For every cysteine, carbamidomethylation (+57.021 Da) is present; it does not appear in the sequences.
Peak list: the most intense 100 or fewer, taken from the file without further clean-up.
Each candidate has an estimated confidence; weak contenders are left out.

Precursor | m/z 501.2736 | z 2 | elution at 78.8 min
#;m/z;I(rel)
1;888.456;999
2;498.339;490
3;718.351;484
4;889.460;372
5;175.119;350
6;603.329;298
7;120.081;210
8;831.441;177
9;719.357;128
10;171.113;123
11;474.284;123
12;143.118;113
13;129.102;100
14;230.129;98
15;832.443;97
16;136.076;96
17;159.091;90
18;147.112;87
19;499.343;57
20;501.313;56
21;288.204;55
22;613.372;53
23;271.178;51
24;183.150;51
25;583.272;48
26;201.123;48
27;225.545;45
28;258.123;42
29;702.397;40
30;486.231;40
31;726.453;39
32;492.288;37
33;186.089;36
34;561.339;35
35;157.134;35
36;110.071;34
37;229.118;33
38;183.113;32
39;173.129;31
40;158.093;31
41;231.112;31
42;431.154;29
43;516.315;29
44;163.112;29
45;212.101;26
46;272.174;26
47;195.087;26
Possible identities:
* IGIDEWLR 99%
Mods: none
Formula: C46H72N12O13
Calculated mass: 1000.5342 Da
Taxon: Solanum lycopersicum
Fragment matches:
a2	143.12
y1-NH3	158.09
immonium W	159.09
b2	171.11
y1	175.12
int. ID-CO	201.12
int. ID	229.12
y2-NH3	271.18
y2	288.20
int. DEW	431.15
y3	474.28
y4	603.33
y5	718.35
y5+i	719.36
y6	831.44
y6+i	832.44
y7	888.46
y7+i	889.46

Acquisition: Origin (species): Solanum lycopersicum. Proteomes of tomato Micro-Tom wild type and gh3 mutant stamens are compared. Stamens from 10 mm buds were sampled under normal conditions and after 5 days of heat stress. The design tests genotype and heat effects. Sample conditions: strain: Micro-Tom; material: stamens from 10 mm floral buds. Cleaved with trypsin. Instrument | Q Exactive.